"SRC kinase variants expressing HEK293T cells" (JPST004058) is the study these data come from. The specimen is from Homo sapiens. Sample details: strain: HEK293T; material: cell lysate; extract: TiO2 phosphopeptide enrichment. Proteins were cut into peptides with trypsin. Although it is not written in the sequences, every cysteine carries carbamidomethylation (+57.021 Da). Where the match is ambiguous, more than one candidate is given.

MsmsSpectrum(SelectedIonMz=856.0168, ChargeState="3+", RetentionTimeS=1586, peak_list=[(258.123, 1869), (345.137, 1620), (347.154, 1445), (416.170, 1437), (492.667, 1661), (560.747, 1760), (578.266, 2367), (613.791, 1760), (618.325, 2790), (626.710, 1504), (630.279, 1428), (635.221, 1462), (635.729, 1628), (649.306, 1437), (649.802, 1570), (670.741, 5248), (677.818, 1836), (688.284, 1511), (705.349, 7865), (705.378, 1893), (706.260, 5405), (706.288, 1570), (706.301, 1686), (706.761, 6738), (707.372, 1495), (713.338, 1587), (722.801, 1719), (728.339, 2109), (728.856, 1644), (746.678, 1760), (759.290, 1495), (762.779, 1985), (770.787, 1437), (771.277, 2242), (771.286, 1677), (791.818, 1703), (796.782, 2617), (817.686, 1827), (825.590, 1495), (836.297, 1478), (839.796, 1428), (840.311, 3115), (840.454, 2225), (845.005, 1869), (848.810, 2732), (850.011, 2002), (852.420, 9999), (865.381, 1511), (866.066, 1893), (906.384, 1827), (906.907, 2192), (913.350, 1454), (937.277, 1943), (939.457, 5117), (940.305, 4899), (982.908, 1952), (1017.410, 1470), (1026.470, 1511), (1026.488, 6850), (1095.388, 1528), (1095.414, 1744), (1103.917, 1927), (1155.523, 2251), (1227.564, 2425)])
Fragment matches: 345.137 -> b4; 578.266 -> y10^2+; 613.791 -> y11^2+; 618.325 -> y5; 649.306 -> y12^2+; 649.802 -> y12^2+ iso1; 677.818 -> y13^2+; 705.349 -> y6; 728.339 -> y14^2+; 850.011 -> p-18^3+; 852.420 -> y7; 906.907 -> y18^2+; 939.457 -> y8; 940.305 -> b9; 1026.488 -> y9; 1155.523 -> y10
Shortlist:
1. AADSQNS[+79.9663]GEGNTGAAESSFSQEVSR, 50%
2. AADS[+79.9663]QNSGEGNTGAAESSFSQEVSR, 45%
Organism: Homo sapiens | Precursor neutral mass: 2565.029 Da